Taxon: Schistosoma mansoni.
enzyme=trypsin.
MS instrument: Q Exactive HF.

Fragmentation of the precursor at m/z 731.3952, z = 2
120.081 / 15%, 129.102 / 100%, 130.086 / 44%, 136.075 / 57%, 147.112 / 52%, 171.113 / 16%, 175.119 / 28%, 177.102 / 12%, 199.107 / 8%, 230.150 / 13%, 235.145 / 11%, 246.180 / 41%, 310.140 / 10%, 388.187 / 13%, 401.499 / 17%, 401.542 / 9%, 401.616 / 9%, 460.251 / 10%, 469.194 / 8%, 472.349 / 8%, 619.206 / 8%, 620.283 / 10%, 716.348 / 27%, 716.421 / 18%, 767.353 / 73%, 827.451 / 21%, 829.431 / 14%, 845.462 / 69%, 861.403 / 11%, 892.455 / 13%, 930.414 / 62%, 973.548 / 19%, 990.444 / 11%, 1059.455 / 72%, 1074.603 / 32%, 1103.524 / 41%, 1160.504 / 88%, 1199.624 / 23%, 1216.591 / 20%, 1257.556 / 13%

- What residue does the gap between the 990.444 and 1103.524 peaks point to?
  The difference is 113.080, which corresponds to leucine or isoleucine (L/I), residue mass 113.084.

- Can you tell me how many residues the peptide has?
  The peptide is 12 residues long.

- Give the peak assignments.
  147.112  y1
246.180  y2
472.349  y4
716.421  y6
845.462  y7
973.548  y8
1074.603  y9
388.187  b3
861.403  b7
990.444  b8
1103.524  b9
1216.591  b10
129.102  y1-H2O
130.086  y1-NH3
827.451  y7-H2O
230.150  internal TK
136.075  imm(Y)

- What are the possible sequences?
  [Gln->pyro-Glu]-QYITKEDELLVK
P(correct): 0.99
Probable second peptide in the scan: GFPTEYFC[Carbamidomethyl]TSPR (2+), giving y1 175.119, y4 460.251, y5 620.283, y6 767.353, y7 930.414, y8 1059.455, y9 1160.504, y10 1257.556